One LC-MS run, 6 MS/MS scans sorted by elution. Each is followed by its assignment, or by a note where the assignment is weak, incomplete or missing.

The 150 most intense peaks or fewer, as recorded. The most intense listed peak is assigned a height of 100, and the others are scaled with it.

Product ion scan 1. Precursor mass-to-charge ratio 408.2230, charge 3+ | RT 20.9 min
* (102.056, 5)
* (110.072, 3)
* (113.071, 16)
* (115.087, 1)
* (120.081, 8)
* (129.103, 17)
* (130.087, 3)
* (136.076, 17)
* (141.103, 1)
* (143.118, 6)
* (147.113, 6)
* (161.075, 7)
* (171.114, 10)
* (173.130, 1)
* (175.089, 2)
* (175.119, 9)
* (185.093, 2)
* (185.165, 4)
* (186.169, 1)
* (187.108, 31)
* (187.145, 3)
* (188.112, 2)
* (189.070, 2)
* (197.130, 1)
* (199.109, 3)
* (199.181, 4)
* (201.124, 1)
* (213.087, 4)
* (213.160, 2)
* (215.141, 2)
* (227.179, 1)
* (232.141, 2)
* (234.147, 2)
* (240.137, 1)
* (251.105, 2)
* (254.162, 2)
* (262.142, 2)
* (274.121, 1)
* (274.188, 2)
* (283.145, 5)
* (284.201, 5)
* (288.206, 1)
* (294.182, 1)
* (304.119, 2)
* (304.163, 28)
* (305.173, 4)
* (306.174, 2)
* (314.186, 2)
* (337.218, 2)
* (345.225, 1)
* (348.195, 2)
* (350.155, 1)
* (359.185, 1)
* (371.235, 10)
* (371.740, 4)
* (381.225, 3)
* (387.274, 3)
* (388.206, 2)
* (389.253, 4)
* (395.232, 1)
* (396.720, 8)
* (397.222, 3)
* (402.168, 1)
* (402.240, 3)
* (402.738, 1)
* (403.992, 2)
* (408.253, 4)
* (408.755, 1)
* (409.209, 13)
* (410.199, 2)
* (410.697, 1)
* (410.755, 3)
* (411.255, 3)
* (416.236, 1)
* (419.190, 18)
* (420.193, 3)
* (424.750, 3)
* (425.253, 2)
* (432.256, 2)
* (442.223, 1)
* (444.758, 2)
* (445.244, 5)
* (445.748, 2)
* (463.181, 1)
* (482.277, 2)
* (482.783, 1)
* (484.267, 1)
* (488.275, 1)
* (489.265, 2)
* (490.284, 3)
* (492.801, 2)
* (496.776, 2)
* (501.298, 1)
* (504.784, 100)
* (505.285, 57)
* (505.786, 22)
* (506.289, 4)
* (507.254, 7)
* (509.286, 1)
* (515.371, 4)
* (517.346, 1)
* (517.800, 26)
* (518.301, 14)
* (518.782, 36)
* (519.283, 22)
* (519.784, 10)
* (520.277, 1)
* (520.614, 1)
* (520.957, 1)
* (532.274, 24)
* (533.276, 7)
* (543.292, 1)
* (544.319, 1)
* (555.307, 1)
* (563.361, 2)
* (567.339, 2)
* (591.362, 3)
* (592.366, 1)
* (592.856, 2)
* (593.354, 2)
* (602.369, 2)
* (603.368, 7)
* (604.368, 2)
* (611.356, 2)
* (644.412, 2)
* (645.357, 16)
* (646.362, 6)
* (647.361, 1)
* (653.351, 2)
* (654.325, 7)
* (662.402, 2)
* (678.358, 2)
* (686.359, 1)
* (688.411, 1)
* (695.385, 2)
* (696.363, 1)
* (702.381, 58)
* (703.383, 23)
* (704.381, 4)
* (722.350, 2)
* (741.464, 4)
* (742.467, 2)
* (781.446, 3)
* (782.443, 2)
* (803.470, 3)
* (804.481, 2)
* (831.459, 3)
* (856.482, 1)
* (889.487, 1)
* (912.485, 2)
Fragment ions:
mz,ion
120.081,immonium F
161.075,a2
187.108,y2
188.112,y2 M+1
189.070,b2
348.195,b6^2+
388.206,b7-NH3^2+
396.720,b7^2+
397.222,b7^2+ M+1
442.223,b4
445.244,b8^2+
445.748,b8^2+ M+1
509.286,y9-NH3^2+
517.800,y9^2+
518.301,y9^2+ M+1
518.782,b9^2+
519.283,b9^2+ M+1
519.784,b9^2+ M+2
604.368,internal PRPRP
678.358,b6-NH3
695.385,b6
781.446,y7
782.443,y7 M+1
889.487,b8
Interpretation: GMPRPRPPFPA (prob. 98%)
Formula: C56H87N17O12S; Observed mass: 1221.647 Da

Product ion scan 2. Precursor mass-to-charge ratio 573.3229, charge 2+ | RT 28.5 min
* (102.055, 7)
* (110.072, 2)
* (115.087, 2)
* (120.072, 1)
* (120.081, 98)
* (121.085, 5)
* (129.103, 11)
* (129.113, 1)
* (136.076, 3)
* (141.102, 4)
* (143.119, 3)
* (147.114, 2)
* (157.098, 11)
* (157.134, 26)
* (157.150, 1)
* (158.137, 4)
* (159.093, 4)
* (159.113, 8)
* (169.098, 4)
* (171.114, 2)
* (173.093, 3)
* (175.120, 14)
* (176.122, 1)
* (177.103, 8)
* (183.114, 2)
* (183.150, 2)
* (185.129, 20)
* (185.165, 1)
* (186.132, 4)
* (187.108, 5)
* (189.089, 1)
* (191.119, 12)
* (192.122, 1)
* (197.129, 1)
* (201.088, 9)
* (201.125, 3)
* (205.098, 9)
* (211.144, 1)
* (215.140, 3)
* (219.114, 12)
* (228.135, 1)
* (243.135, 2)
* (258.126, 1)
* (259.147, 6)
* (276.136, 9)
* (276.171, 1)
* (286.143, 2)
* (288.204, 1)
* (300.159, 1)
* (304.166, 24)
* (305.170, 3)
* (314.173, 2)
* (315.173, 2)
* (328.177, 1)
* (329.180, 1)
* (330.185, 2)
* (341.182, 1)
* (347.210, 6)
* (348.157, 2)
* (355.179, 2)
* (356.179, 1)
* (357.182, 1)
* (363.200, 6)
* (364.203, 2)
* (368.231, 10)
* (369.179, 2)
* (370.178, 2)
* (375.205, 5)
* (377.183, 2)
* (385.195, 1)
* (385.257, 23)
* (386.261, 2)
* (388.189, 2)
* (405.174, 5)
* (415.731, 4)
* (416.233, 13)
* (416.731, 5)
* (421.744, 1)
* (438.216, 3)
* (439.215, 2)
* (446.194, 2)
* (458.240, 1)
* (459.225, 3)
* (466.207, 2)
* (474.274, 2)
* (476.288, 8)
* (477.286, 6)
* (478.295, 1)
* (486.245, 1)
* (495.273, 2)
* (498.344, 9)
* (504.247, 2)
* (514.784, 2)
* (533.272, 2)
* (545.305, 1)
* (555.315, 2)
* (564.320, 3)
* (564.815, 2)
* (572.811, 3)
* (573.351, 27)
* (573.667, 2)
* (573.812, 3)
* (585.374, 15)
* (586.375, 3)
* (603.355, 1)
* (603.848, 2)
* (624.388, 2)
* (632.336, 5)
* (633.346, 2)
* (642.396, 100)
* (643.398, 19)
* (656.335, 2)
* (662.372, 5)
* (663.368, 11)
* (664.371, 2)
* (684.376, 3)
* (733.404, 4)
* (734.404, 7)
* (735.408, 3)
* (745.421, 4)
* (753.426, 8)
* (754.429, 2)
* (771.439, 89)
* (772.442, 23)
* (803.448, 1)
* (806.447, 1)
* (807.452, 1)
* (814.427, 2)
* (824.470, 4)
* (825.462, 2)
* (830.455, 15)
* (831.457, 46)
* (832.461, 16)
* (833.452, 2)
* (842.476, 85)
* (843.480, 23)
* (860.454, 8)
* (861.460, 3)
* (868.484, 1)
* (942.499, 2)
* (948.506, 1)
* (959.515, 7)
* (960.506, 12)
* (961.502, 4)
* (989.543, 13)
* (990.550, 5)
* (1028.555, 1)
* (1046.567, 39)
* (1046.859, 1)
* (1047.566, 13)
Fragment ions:
mz,ion
102.055,immonium E
120.081,immonium F
121.085,immonium F M+1
129.103,a2
129.113,immonium R
157.098,b2
173.093,internal AE-CO
175.120,y1
176.122,y1 M+1
177.103,internal GF-CO
183.114,internal SL-H2O
183.150,internal LP-CO
191.119,internal FA-CO
192.122,internal FA-CO M+1
201.088,internal AE
201.125,internal SL
205.098,internal GF
211.144,internal LP
219.114,internal FA
276.136,internal GFA
276.171,a3
288.204,y2
304.166,b3
305.170,b3 M+1
347.210,a4
348.157,internal FAE
368.231,y3-NH3
375.205,b4
385.257,y3
386.261,y3 M+1
421.744,y8^2+
495.273,y9^2+
498.344,y4
504.247,b5
514.784,y10-H2O^2+
564.320,p-H2O^2+
585.374,y5
586.375,y5 M+1
624.388,y6-H2O
642.396,y6
643.398,y6 M+1
753.426,y7-H2O
754.429,y7-H2O M+1
771.439,y7
772.442,y7 M+1
824.470,y8-H2O
842.476,y8
843.480,y8 M+1
989.543,y9
990.550,y9 M+1
1028.555,y10-H2O
1046.567,y10
1047.566,y10 M+1
Interpretation: VGFAEGSLPLR (prob. 99%)
Formula: C52H84N14O15; Observed mass: 1144.631 Da

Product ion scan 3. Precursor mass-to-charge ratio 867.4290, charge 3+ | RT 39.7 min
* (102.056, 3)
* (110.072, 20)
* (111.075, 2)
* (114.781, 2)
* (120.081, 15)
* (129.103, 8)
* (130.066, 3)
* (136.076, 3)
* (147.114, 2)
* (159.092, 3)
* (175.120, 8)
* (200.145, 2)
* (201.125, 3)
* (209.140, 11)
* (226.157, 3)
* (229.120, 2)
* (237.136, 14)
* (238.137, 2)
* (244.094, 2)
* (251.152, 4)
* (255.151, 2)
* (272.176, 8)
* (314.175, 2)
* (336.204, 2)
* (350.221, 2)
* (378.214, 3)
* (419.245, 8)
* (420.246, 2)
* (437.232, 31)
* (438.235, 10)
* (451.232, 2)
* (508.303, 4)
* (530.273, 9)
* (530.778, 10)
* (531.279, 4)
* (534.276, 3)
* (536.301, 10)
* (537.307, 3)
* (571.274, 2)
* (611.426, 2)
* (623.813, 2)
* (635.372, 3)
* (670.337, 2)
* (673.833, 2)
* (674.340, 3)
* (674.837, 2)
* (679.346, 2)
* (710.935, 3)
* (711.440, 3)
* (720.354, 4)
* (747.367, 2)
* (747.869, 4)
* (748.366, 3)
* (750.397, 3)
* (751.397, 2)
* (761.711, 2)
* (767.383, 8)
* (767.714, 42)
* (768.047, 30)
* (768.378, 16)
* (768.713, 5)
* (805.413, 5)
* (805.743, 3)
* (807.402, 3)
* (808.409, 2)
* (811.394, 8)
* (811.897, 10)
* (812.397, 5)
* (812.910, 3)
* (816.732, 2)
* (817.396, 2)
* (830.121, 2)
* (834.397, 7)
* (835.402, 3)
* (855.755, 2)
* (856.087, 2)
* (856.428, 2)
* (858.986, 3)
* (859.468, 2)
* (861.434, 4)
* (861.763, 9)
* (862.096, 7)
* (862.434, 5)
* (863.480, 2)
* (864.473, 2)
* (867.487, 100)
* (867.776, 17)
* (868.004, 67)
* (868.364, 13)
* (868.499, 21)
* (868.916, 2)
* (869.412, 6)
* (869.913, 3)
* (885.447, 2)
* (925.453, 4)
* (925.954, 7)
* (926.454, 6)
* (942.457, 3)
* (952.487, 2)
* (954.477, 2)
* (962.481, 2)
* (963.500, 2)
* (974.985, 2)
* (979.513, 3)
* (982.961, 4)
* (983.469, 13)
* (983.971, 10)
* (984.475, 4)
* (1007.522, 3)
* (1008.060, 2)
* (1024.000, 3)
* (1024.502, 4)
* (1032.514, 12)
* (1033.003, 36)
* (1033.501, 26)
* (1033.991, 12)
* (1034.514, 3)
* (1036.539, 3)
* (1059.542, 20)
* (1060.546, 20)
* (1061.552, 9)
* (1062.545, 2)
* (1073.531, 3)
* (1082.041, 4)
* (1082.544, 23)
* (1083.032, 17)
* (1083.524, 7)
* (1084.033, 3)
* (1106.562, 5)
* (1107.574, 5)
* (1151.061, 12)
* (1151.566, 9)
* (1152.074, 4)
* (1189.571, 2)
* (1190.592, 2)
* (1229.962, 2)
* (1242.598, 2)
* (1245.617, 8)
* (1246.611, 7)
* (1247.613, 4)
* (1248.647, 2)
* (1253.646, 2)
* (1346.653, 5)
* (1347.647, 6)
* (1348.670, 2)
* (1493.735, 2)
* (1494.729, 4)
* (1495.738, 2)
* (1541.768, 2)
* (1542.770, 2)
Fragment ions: no assignments
Interpretation: not identified
Observed mass: 2599.265 Da

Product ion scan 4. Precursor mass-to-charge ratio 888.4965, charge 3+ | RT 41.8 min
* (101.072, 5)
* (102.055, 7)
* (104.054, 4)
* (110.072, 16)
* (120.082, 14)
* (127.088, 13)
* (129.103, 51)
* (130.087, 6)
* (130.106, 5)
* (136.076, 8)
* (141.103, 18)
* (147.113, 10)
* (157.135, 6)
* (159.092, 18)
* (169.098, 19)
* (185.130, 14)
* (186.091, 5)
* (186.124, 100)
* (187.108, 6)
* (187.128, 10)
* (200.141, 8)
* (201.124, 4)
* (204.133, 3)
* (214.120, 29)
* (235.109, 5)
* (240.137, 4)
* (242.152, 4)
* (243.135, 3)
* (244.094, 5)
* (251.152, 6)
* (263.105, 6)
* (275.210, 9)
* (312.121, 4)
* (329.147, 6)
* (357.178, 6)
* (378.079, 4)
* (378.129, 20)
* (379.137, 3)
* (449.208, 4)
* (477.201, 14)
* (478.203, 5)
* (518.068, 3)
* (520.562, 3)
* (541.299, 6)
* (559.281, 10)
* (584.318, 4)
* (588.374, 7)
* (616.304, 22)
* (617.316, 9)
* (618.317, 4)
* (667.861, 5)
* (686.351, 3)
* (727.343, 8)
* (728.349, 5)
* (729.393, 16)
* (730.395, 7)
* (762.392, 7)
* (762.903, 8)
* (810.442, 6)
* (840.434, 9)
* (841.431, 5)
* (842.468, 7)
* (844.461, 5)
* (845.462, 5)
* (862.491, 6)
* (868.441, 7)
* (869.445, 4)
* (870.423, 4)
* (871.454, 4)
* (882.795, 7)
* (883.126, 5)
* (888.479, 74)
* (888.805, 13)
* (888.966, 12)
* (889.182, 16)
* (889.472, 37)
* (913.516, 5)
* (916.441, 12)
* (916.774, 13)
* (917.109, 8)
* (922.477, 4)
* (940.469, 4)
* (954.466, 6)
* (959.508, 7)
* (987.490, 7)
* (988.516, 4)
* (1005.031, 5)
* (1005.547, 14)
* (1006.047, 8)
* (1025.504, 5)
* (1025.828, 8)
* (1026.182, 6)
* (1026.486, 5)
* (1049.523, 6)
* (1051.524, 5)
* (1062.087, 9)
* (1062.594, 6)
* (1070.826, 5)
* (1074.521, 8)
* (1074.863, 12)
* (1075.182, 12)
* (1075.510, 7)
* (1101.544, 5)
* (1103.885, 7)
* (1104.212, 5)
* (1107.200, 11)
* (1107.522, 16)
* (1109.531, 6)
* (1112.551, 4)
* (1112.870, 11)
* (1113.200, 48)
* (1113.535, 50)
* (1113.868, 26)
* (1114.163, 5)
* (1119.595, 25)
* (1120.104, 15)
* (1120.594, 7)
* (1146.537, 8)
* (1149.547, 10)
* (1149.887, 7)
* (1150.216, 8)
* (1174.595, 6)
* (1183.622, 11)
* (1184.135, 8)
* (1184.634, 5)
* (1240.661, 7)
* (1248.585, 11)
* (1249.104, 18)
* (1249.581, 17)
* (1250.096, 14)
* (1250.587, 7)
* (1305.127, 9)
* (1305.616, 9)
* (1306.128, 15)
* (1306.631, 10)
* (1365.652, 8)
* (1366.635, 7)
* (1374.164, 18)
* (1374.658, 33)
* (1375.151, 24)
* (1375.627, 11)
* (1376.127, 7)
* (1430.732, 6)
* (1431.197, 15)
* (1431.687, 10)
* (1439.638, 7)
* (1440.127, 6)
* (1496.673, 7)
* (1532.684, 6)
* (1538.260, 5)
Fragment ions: no assignments
Interpretation: no reliable match
Observed mass: 2662.468 Da

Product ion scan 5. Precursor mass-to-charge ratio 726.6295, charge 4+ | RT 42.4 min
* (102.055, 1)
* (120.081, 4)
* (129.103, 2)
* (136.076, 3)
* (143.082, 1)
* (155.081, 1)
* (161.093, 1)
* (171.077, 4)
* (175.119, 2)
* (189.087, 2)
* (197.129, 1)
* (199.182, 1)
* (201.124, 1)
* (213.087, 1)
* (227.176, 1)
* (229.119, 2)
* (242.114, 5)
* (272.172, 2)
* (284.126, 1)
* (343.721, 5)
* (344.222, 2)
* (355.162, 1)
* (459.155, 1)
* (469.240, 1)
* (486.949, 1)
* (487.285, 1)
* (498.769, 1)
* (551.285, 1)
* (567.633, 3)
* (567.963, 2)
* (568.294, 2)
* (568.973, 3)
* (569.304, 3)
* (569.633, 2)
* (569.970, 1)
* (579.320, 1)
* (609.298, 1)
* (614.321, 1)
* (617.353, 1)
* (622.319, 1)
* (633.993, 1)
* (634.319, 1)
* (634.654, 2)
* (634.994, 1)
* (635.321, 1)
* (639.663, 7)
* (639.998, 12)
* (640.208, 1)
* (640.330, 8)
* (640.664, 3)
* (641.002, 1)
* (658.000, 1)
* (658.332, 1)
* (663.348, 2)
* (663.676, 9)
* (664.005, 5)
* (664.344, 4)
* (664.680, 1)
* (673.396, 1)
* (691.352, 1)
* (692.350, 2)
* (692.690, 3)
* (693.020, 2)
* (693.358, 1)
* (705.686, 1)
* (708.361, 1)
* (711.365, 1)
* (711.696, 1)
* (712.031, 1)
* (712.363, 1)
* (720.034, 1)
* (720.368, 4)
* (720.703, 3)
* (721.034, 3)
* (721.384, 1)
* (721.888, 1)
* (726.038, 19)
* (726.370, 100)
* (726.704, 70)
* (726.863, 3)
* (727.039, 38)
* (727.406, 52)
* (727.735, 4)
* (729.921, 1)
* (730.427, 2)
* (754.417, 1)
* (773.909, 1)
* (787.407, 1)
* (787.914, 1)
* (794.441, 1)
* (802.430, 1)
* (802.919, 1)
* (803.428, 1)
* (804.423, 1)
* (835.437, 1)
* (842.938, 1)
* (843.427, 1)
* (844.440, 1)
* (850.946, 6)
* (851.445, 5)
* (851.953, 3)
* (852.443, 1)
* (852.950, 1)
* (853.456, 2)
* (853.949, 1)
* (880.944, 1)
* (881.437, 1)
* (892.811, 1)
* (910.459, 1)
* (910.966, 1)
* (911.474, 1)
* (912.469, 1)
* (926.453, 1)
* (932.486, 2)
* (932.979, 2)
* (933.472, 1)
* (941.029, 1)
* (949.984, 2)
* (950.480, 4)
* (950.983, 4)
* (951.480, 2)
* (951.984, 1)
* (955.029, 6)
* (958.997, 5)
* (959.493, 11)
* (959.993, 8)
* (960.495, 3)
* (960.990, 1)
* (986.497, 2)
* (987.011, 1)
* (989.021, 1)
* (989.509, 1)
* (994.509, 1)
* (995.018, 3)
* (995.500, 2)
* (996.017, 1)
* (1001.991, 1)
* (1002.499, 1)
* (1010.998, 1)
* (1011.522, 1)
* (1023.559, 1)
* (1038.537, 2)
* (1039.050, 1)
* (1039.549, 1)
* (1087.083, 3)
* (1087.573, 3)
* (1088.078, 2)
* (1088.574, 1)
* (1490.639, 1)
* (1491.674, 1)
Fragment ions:
mz,ion
102.055,immonium E
120.081,immonium F
129.103,y1-H2O
136.076,immonium Y
201.124,a2
229.119,b2
567.633,y15^3+
567.963,y15^3+ M+1
568.294,y15^3+ M+2
692.690,y18^3+
693.020,y18^3+ M+1
693.358,y18^3+ M+2
773.909,y13^2+
802.430,y14^2+
850.946,y15^2+
851.445,y15^2+ M+1
851.953,y15^2+ M+2
926.453,b9
932.486,y16^2+
989.021,y17^2+
1038.537,y18^2+
1087.083,y19^2+
Interpretation: DLFPDAAPVIYPGENGLEMIREATRK isolated at M+1 (prob. 90%)
Formula: C129H204N34O40S; Observed mass: 2902.489 Da (M+1 peak)

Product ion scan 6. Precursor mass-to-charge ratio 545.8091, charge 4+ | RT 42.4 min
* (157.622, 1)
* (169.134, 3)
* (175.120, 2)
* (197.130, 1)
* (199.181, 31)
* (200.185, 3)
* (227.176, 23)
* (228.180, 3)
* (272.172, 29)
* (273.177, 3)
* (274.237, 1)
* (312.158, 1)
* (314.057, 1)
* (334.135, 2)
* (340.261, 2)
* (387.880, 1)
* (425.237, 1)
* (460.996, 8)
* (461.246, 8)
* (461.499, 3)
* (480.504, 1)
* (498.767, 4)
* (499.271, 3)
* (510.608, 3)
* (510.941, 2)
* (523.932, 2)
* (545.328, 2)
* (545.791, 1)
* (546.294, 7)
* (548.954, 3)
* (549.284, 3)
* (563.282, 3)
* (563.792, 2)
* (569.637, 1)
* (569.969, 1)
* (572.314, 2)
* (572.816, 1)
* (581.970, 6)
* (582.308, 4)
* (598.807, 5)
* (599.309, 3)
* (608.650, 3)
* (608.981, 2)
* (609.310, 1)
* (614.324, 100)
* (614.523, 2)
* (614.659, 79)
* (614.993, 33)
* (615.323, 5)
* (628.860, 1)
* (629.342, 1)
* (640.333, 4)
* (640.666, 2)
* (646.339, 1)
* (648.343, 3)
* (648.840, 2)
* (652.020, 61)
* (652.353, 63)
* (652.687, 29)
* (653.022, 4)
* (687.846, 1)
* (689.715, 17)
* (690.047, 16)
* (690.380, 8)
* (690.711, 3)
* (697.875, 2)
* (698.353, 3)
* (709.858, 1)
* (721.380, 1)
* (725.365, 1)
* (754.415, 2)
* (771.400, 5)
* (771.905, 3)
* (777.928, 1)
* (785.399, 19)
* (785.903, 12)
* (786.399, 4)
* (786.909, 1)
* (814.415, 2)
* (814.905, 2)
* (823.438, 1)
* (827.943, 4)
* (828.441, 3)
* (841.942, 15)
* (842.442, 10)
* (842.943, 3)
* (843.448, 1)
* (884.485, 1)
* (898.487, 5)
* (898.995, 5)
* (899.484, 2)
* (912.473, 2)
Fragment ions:
mz,ion
169.134,internal PV-CO
175.120,y1
197.130,internal PV
199.181,a2
200.185,a2 M+1
227.176,b2
228.180,b2 M+1
272.172,y2
273.177,y2 M+1
340.261,b3
460.996,y17^4+
461.246,y17^4+ M+1
461.499,y17^4+ M+2
498.767,y9^2+
499.271,y9^2+ M+1
546.294,internal PVD(na)LV
548.954,y15^3+
549.284,y15^3+ M+1
581.970,y16^3+
582.308,y16^3+ M+1
598.807,y11^2+
599.309,y11^2+ M+1
614.324,y17^3+
614.659,y17^3+ M+1
614.993,y17^3+ M+2
615.323,y17^3+ M+3
648.343,y12^2+
648.840,y12^2+ M+1
652.020,y18^3+
652.353,y18^3+ M+1
652.687,y18^3+ M+2
653.022,y18^3+ M+3
689.715,y19^3+
690.047,y19^3+ M+1
690.380,y19^3+ M+2
690.711,y19^3+ M+3
697.875,y13^2+
698.353,y6
754.415,y14^2+
814.415,y15-NH3^2+
912.473,y17-NH3^2+
Interpretation: LLLPVDLVVAEAARPEAEPR and a sodium ion in place of a proton (+21.982 Da), position not fixed by the fragments (prob. 90%)
Observed mass: 2179.207 Da

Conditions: The sample comes from Desulfofundulus sp. TPOSR. Conditions of this sample: strain: TPOSR (DSM 110707); genome: GCF_011393055.1; material: cells; treatment: lactate (20 mM) as electron donor; time: mid-exponential phase. Peptides were generated by digestion with trypsin. Data were collected with HCD fragmentation on Orbitrap Exploris 480.